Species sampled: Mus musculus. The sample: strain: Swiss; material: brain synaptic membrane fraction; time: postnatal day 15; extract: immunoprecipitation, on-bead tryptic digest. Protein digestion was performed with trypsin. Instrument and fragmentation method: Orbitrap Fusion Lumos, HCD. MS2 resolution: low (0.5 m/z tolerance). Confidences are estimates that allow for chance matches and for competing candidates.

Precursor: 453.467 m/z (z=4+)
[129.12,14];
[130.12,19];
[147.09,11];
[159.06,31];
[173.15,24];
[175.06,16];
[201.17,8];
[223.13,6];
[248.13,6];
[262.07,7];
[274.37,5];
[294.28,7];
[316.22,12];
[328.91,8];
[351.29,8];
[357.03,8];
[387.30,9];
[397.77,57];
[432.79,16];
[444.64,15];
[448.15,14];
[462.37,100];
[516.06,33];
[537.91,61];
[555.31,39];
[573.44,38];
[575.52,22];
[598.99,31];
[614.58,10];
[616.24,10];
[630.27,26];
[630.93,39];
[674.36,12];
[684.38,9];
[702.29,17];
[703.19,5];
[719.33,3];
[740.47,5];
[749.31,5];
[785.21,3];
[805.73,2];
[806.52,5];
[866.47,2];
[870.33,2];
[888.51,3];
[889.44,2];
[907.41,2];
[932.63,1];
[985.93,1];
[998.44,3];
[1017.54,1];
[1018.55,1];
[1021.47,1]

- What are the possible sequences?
  SLREESWEYGRNER 0.99

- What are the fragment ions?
  462.37 (y7++) | 537.91 (y12+++) | 397.77 (y6++) | 555.31 (y8++) | 159.06 (immonium W) | 598.99 (y9++) | 173.15 (a2) | 575.52 (y13+++) | 702.29 (b6) | 175.06 (y1) | 444.64 (b7++) | 674.36 (a6) | 316.22 (y5++) | 684.38 (b6-H2O) | 357.03 (b3) | 201.17 (b2) | 703.19 (b6 M+1) | 888.51 (b7) | 889.44 (b7 M+1) | 1017.54 (b8)

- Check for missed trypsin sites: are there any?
  The count is 2, after R3 and R11.

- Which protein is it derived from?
  Putative RNA-binding protein Luc7-like 1 (Luc7l, Q9CYI4), residues 331 to 344.

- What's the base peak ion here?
  m/z 462.37 = y7++; the last 7 residues (EYGRNER), charge 2+.

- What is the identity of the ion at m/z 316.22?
  You are looking at y5++ at m/z 316.22, which corresponds to the last 5 residues (GRNER), charge 2+.